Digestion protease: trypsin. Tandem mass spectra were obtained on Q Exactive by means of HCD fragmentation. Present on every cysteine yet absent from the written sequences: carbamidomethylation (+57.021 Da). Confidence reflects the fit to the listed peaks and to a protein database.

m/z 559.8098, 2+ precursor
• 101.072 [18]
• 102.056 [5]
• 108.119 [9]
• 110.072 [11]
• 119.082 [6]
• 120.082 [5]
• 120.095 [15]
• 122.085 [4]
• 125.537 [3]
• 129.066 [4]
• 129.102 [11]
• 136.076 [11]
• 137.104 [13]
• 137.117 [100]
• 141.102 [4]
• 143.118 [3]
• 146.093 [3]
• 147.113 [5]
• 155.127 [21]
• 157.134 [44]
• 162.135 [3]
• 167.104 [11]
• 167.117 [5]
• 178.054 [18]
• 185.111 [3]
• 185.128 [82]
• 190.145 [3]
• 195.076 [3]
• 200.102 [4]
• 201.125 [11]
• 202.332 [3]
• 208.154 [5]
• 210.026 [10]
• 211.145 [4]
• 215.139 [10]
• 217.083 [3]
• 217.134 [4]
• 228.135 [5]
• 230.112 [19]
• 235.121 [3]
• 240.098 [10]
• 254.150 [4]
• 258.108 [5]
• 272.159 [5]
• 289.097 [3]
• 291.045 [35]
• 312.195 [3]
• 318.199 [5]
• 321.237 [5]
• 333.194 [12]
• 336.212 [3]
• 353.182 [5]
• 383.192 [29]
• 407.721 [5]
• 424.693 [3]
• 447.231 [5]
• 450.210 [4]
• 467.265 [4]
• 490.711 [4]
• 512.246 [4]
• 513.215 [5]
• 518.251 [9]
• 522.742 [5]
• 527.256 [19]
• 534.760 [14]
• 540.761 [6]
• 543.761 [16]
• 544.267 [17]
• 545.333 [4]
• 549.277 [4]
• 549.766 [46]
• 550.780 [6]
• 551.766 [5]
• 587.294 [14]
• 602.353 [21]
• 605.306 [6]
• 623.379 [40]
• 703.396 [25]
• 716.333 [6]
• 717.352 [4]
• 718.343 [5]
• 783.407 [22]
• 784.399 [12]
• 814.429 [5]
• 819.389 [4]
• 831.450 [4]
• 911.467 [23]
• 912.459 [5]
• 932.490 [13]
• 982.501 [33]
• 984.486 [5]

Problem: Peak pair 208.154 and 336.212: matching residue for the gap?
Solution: The gap equals 128.058 and corresponds to glutamine (Q), which has a residue mass of 128.059.

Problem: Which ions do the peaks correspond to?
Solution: 185.128: y1; 623.379: y5; 312.195: y5++; 783.407: y6; 911.467: y7; 982.501: y8; 208.154: b2; 336.212: b3; 167.117: y1-H2O; 447.231: y7-H2O++; 190.145: b2-H2O; 318.199: b3-H2O; 101.072: immonium Q; 102.056: immonium E

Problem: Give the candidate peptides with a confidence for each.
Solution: {"K[Label:13C(6)15N(2)]AQCPIVER[Label:13C(6)15N(4)]": "99%"}